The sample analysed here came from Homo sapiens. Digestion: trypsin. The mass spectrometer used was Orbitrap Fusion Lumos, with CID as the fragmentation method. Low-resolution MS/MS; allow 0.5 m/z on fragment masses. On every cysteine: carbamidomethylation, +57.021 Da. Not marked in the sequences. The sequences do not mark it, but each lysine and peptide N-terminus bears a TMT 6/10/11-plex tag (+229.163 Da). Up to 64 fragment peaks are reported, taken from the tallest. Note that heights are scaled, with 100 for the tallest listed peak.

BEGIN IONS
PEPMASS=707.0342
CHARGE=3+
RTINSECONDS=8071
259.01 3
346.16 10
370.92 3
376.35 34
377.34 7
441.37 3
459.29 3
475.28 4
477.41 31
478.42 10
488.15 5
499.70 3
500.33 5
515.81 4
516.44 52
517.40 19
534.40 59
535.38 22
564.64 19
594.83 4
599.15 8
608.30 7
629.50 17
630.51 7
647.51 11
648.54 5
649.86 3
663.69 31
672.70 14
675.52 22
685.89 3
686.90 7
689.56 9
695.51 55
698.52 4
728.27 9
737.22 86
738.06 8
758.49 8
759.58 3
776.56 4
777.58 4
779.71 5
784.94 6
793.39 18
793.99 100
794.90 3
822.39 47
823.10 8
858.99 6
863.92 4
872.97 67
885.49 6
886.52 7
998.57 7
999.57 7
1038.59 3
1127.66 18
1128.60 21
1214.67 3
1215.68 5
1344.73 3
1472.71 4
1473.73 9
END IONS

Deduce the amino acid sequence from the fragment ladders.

The neutral mass is 2118.081 Da for the 3+ precursor at m/z 707.0342.

y series read C-terminus first; origin at water plus a proton (19.018):
y1 376.35: +357.33 = K(+229.16)
y2 477.41: +101.06 = T
y3 534.40: +56.99 = G
y4 647.51: +113.11 = L/I
y5 776.56: +129.05 = E
Taking the last y ion from MH+ leaves 1342.53 = residues not identified by this step

Take a proton (1.007) as the start and read the b series from the N-terminus:
b? 885.49: +884.48 = residues not identified by this step
b? 998.57: +113.08 = L/I
b? 1127.66: +129.09 = E
b? 1214.67: +87.01 = S
b? 1472.71: +258.04 = a mass that would fit E + E

From b 1214.67, y 776.56 and the neutral mass: 128.87 = E

These singly charged ions give only part of the sequence: (884.48 Da)LESEELGTK. Mass does not tell L from I, so L stands for either.

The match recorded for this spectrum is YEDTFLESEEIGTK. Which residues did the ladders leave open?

(+229.16)-YEDTF accounts for the 884.48 gap (calc. 884.412).
Calculated mass 2118.077 Da; observed 2118.081 Da.

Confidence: 0.99
Fragment assignments:
376.35 y1
377.34 y1 isotope
459.29 y2-H2O
477.41 y2
478.42 y2 isotope
516.44 y3-H2O
534.40 y3
535.38 y3 isotope
564.64 b7++
599.15 b8-H2O++
629.50 y4-H2O
647.51 y4
648.54 y4 isotope
663.69 b9-H2O++
672.70 b9++
737.22 b10++
758.49 y5-H2O
776.56 y5
793.39 b11++
885.49 b5
998.57 b6
1127.66 b7
1214.67 b8
1472.71 b10